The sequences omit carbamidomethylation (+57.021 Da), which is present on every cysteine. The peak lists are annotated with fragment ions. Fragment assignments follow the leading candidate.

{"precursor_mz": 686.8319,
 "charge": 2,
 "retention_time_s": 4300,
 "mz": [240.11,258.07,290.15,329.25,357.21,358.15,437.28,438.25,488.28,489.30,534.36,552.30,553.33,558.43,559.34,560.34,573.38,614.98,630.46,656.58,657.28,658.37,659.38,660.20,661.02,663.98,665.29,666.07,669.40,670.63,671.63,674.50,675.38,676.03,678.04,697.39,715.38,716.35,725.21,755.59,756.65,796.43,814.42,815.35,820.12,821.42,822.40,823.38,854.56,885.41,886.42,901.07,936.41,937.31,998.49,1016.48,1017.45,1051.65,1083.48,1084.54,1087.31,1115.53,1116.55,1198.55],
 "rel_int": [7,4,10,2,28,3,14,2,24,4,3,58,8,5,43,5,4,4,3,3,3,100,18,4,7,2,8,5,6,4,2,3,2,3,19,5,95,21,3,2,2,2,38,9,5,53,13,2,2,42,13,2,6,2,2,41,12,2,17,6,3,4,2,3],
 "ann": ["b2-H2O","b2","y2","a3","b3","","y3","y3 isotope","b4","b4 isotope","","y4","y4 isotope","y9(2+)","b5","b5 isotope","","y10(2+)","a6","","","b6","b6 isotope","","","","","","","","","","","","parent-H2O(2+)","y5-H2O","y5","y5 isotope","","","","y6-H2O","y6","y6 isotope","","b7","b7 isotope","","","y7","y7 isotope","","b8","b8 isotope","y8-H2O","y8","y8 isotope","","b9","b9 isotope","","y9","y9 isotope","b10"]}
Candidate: [Carbamyl]-TLVMAVYDFDR
Confidence in the match: 90%
Modified residues: carbamylation on the N-terminus
Formula: C61H93N15O19S
Intensity explained: 90%
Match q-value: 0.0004
Protein match: Synaptotagmin-1 (Syt1, P46096)
Protein's organism: Mus musculus
Order taken from the database: none

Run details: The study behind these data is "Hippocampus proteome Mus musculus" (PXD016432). Source species: Mus musculus. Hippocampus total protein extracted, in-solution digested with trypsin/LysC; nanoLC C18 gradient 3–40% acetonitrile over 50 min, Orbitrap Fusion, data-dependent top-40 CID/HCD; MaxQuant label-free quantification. The proteins underwent trypsin digestion. Fragmentation by CID; spectra measured on Orbitrap Fusion ETD. The fragment scans are low resolution (about ±0.5 m/z).